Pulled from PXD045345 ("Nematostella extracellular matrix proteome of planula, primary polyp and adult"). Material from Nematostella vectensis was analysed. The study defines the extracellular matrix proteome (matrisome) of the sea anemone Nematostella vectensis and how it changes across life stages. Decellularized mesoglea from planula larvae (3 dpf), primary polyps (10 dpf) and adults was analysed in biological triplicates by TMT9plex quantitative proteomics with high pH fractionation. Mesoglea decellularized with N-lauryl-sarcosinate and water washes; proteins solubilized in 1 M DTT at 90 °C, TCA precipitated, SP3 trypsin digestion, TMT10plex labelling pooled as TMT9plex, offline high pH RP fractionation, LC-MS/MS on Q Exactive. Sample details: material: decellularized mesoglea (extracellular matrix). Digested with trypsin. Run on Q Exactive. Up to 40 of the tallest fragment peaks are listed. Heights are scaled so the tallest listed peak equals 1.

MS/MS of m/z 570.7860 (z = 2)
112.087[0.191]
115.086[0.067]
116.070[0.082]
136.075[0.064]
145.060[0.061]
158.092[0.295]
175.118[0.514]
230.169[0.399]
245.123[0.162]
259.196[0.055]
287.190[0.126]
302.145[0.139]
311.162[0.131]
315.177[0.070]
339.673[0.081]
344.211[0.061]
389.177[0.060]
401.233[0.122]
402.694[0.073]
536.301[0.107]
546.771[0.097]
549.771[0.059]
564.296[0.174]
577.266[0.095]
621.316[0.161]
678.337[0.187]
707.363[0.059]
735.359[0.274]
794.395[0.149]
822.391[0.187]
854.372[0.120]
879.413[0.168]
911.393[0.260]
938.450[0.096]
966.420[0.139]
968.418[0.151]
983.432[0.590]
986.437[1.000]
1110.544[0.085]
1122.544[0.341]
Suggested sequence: [TMT6plex]-GGGYGGGSGSR
Assignment confidence: 0.90
Mods: a TMT 6/10/11-plex tag on the N-terminus
Explained intensity: 54%
Cleavages seen: 10 of 10
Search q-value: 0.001
Protein match: Keratin, type I cytoskeletal 9 (KRT9, P35527)
Protein's organism: Homo sapiens
Precursor neutral mass: 1139.557 Da
Cleavage: one end was not made by the enzyme
Identified fragments: 175.12 y1 | 577.27 y7 | 854.37 y10 | 287.19 b1 | 344.21 b2 | 401.23 b3 | 564.30 b4 | 621.32 b5 | 678.34 b6 | 735.36 b7 | 822.39 b8 | 879.41 b9 | 158.09 y1-17 | 245.12 y2-17 | 302.15 y3-17 | 389.18 y4-17 | 259.20 a1 | 536.30 a4 | 707.36 a7 | 794.40 a8 | 145.06 internal-GS | 112.09 Imm-R-17 | 136.08 Imm-Y | 230.17 whole tag